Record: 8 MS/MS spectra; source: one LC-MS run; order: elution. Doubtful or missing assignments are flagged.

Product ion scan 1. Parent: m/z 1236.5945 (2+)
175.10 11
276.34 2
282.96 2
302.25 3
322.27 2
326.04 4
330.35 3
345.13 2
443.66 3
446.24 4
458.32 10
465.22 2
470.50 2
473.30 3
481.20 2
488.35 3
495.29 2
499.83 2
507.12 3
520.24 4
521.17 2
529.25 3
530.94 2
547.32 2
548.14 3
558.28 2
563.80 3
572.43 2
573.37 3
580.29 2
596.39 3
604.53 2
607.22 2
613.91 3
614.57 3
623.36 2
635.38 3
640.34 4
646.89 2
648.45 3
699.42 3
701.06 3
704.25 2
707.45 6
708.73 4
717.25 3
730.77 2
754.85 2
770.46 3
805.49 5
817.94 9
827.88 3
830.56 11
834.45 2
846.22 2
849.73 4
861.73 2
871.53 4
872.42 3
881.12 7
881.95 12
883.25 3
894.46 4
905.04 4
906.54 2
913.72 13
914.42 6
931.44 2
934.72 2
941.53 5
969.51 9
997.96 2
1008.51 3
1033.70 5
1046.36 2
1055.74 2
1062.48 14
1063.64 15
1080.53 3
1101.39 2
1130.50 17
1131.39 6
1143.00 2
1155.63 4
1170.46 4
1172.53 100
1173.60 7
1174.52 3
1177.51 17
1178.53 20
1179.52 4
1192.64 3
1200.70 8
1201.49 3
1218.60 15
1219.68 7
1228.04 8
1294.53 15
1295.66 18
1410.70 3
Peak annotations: y1+ 175.10, y2+ 322.27, y6+ 707.45, y12+ 1294.53, b6+ 805.49, b8+ 1062.48, b9+ 1177.51, a4+ 507.12, p-NH3++ 1228.04
Best match: YLEENREKDGVNSTESGLQFR selected as M+1 (0.65)
Measured neutral mass: 2471.174 Da (M+1 peak)

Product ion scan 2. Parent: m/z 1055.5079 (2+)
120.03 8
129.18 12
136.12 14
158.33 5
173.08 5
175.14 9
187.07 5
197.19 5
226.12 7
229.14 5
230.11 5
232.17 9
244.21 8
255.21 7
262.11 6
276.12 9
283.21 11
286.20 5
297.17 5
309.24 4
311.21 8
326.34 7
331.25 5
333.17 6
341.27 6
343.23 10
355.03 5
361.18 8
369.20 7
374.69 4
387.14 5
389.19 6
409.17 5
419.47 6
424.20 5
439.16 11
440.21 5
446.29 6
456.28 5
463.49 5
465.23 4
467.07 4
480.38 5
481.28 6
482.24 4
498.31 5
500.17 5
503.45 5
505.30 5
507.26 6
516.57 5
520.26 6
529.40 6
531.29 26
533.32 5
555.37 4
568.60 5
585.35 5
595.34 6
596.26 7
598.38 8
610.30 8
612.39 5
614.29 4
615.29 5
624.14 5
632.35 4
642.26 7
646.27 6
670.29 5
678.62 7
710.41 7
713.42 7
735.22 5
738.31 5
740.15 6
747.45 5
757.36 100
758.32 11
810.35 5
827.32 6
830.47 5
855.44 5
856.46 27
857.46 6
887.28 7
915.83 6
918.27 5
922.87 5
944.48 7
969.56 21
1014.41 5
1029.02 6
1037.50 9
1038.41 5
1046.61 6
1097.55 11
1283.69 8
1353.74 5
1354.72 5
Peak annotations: y1+ 175.14, y2+ 232.17, y3+ 361.18, y5+ 531.29, y7+ 757.36, y8+ 856.46, y9+ 969.56, y10+ 1097.55, y12+ 1283.69, y13+ 1354.72, b2+ 311.21, b3+ 440.21, b7+ 827.32, b12+ 1353.74, y3-H2O+ 343.23, y4-H2O+ 456.28, b5-H2O+ 624.14, b6-H2O+ 738.31, b7-NH3+ 810.35, a2+ 283.21, a5+ 614.29, immonium F 120.03, y7+ M+1 758.32, y8+ M+1 857.46
Best match: YFQ(deam)SDNAADKLVPEGIEGR (0.65); or YFQSDN(deam)AADKLVPEGIEGR (0.30)
The site of the modification is ambiguous.
Measured neutral mass: 2109.001 Da

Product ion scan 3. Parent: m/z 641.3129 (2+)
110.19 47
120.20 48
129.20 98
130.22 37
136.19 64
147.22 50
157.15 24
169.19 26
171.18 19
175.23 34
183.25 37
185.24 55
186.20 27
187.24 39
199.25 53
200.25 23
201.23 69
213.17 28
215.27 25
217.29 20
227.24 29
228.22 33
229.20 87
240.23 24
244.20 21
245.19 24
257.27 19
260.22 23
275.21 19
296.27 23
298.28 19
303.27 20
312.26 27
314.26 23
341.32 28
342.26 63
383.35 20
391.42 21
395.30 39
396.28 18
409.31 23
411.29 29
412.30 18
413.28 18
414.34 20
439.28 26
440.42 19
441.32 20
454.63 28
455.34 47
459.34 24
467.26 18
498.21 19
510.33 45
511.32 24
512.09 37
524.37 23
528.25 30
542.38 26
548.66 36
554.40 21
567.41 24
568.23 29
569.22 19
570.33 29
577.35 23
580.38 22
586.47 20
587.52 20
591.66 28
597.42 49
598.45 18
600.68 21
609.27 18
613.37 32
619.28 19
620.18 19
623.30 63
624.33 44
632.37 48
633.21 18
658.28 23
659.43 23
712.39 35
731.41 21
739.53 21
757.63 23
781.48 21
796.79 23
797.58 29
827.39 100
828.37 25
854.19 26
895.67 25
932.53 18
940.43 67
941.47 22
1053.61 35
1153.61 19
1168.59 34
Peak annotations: y1+ 147.22, y3+ 395.30, y4+ 510.33, y5+ 597.42, y6+ 712.39, y7+ 827.39, y7++ 414.34, y8+ 940.43, y9+ 1053.61, y10+ 1168.59, b2+ 229.20, b3+ 342.26, b4+ 455.34, b5+ 570.33, y1-H2O+ 129.20, y5-NH3+ 580.38, a2+ 201.23, a3+ 314.26, p-H2O++ 632.37, immonium F 120.20, y5+ M+1 598.45, y7+ M+1 828.37, y8+ M+1 941.47
Best match: IN(deam)LLDDSDFTK (0.99)
Monoisotopic mass: 1280.6136 Da
Error: -1.8 ppm
Cleavages seen: 9 of 10
Measured neutral mass: 1280.611 Da
Order taken from the database: F9-T10

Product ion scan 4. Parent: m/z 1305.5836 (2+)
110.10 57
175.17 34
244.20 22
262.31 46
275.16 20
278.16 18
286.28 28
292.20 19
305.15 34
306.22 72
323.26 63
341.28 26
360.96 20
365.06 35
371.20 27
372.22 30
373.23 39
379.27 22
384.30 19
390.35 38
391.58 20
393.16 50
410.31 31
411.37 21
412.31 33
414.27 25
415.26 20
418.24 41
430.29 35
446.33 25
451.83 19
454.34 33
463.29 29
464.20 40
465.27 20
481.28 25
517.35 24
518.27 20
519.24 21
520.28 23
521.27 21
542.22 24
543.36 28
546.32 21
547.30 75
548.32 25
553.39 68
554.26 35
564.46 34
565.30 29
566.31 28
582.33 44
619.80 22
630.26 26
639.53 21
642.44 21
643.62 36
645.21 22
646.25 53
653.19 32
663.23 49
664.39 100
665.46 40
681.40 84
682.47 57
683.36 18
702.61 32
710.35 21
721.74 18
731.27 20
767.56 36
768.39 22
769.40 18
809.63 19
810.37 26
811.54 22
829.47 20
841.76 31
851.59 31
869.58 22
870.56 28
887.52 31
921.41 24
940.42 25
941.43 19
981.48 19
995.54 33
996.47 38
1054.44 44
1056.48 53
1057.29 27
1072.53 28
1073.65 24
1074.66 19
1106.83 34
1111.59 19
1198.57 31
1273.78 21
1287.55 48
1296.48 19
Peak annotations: y2+ 262.31, y3+ 390.35, y4+ 553.39, y6+ 810.37, y7+ 996.47, y8+ 1111.59, y9+ 1198.57, b3+ 323.26, b4+ 410.31, b5+ 481.28, b6+ 582.33, b7+ 681.40, b10+ 1072.53, y2-H2O+ 244.20, b3-H2O+ 305.15, b3-NH3+ 306.22, b5-H2O+ 463.29, b6-H2O+ 564.46, b7-NH3+ or y5-H2O+ 664.39, p-H2O++ 1296.48, immonium H 110.10, b10+ M+1 1073.65
Best match: QGHSATVFEDPELSDWQQ(deam)YQDK selected as M+1 (0.55); or QGHSATVFEDPELSDWQQYQ(deam)DK selected as M+1 (0.20); or QGHSATVFEDPELSDWQQYQDK selected as M+2 (0.10); or QGHSATVFEDPELSDWQ(deam)QYQDK selected as M+1 (0.05)
The 1 Da shift has two readings: isotope or deamidation.
Measured neutral mass: 2609.153 Da (M+1 peak)

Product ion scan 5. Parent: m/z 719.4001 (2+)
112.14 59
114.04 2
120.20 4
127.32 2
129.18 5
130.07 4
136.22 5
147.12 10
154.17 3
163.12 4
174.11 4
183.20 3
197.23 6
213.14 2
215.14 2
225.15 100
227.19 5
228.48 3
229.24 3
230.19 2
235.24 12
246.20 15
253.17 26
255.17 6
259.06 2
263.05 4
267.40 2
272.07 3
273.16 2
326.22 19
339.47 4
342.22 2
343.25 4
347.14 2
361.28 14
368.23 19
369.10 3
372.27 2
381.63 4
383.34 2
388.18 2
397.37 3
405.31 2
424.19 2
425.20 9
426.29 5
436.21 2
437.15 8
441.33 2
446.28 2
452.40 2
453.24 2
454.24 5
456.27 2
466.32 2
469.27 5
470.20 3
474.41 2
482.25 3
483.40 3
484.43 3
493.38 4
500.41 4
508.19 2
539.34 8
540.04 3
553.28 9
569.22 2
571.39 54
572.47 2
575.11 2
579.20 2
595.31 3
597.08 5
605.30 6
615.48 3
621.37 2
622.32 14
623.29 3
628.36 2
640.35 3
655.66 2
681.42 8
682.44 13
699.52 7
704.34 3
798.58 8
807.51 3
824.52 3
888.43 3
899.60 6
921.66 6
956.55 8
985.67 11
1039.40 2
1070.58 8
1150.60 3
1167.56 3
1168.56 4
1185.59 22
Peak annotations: y1+ 147.12, y2+ 246.20, y3+ 361.28, y5+ 571.39, y6+ 699.52, y7+ 798.58, y8+ 899.60, y9+ 956.55, y10+ 1070.58, y11+ 1185.59, b2+ 253.17, b3+ 368.23, b4+ 482.25, b5+ 539.34, b6+ 640.35, y1-H2O+ 129.18, y2-NH3+ 229.24, y3-H2O+ 343.25, y4-H2O+ 456.27, y5-H2O+ 553.28, y6-H2O+ 681.42, y6-NH3+ 682.44, y11-H2O+ 1167.56, y11-NH3+ 1168.56, b2-H2O+ 235.24, b6-H2O+ 622.32, a1+ 112.14, a2+ 225.15, a4+ 454.24, b3+ M+1 369.10, y5+ M+1 572.47
Best match: (+26)-ILDNGTVQPLDVK (0.85)
Monoisotopic mass: 1436.7875 Da
Error: -1.3 ppm
Cleavages seen: 10 of 12
Measured neutral mass: 1436.786 Da
Order taken from the database: I1-L2, P9-L10

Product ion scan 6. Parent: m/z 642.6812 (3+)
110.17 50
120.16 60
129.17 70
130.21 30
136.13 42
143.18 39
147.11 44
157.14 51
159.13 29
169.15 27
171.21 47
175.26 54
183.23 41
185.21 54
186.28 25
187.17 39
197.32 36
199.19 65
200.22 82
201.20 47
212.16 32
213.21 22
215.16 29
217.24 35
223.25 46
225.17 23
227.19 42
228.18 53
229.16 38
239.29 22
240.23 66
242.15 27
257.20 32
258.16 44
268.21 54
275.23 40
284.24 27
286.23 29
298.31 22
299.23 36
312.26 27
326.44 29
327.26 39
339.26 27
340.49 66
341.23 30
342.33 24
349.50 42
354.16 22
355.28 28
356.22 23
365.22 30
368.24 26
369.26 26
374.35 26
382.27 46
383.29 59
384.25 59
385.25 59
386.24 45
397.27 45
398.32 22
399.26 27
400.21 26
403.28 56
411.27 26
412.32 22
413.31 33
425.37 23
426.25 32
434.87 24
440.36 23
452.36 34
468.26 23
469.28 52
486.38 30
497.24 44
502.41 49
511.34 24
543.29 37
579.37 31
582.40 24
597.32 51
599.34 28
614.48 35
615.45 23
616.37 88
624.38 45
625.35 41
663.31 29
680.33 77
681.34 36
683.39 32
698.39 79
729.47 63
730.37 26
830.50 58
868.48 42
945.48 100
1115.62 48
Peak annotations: y1+ 147.11, y2+ 275.23, y3+ 403.28, y4+ 502.41, y5+ 616.37, y6+ 729.47, y7+ 830.50, y8+ 945.48, y10+ 1115.62, b2+ 268.21, b3+ 382.27, b4+ 469.28, b5+ 597.32, b6+ 698.39, b8+ 868.48, b8++ 434.87, y1-H2O+ 129.17, y2-H2O+ 257.20, a2+ 240.23, a3+ 354.16, b3-NH3+ or y6++ 365.22, b11++ or y5-NH3+ 599.34, y6+ M+1 730.37
Best match: (+26)-QINSQTLGLDTLNVQQK (0.65)
Measured neutral mass: 1925.022 Da

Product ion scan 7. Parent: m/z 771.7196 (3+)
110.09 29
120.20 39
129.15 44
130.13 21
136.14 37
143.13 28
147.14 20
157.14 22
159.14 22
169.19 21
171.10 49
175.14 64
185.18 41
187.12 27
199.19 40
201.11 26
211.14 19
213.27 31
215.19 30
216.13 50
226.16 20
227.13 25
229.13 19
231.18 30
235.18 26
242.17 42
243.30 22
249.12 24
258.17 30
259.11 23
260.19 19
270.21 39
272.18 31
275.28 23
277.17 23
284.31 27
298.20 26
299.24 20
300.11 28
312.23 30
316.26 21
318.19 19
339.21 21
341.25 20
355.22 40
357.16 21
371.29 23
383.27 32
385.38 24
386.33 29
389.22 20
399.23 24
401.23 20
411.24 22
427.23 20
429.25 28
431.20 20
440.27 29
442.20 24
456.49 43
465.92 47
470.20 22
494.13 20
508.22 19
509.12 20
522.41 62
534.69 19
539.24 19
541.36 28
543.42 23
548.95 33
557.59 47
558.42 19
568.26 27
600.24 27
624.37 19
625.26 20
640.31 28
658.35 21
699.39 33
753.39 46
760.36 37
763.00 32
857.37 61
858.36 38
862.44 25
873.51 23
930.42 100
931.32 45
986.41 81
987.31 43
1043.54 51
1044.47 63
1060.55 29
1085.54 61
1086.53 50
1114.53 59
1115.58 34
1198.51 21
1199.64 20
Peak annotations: y1+ 175.14, y2+ 312.23, y3+ 440.27, y4+ 568.26, y5+ 699.39, y7+ 857.37, y7++ 429.25, y8+ 986.41, y9+ 1085.54, y9++ 543.42, y10+ 1198.51, b2+ 272.18, b3+ 401.23, b3++ 201.11, b8+ 760.36, b10+ 930.42, b10++ 465.92, b11+ 1043.54, b11++ 522.41, b12+ 1114.53, b12++ 557.59, y1-H2O+ 157.14, b4-H2O+ 470.20, b21-H2O++ 1060.55, immonium H 110.09, y7+ M+1 858.36, b10+ M+1 931.32, y8+ M+1 987.31, y9+ M+1 1086.53, b12+ M+1 1115.58, y10+ M+1 1199.64
Best match: DRESGGTGLGLAIVESAMQQHR selected as M+1 (0.99)
Monoisotopic mass: 2311.1339 Da
Cleavages seen: 14 of 21
Measured neutral mass: 2312.137 Da (M+1 peak)
Order taken from the database: D1-R2, S4-G8, L9-G10, S16-A17

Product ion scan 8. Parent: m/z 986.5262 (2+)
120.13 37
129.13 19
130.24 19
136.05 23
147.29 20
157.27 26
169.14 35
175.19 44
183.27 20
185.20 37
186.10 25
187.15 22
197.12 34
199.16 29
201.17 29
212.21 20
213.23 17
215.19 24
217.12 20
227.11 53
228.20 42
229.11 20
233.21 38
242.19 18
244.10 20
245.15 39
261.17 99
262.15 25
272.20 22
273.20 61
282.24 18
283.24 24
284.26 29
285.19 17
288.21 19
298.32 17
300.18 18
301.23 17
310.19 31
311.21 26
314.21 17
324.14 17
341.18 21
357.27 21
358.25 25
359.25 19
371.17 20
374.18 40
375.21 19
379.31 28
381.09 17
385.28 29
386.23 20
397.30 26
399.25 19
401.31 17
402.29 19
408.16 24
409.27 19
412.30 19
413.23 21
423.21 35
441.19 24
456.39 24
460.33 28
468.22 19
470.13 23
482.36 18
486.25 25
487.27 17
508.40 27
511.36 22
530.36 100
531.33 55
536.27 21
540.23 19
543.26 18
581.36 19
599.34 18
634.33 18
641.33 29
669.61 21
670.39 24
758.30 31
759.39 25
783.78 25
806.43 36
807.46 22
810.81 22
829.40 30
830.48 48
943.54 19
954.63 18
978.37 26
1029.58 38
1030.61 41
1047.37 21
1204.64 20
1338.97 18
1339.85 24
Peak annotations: y1+ 147.29, y4+ 530.36, y6+ 758.30, y7+ 829.40, y9+ 1029.58, y12+ 1338.97, b2+ 261.17, b3+ 408.16, b5+ 634.33, b7+ 830.48, b8+ 943.54, b9+ 1030.61, y1-H2O+ 129.13, a2+ 233.21, immonium F 120.13
Best match: MEFPEPVISIAVEPK(cam)TK (0.65)
Measured neutral mass: 1971.038 Da

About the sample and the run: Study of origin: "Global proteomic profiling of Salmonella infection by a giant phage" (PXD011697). Source organism: Salmonella phage SPN3US. Recorded for this sample: material: cells; medium: M9CA medium with glucose. Protein cleavage by trypsin. Run on Orbitrap Fusion Lumos. The fragment scans are low resolution (about ±0.5 m/z).